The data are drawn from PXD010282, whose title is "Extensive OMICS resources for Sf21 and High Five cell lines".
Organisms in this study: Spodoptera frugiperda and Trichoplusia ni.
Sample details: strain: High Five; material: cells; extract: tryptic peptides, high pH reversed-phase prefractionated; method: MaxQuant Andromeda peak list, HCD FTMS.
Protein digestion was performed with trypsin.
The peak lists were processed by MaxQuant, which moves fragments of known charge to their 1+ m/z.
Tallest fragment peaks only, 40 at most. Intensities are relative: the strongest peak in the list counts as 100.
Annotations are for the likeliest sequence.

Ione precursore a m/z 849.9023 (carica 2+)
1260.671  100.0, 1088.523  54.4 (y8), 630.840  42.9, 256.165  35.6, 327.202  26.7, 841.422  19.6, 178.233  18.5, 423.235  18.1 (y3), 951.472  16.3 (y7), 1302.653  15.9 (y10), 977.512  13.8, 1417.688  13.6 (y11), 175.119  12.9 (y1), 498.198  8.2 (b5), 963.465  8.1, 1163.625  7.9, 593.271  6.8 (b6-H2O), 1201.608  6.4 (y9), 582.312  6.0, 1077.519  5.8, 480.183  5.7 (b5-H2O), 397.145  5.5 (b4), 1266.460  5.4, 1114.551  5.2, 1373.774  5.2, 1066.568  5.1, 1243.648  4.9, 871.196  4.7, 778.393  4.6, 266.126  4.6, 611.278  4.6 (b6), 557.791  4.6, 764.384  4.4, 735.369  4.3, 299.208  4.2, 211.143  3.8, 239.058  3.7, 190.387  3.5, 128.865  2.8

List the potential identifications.
GSHDTIHQVWDFTR
Estimated probability: 0.99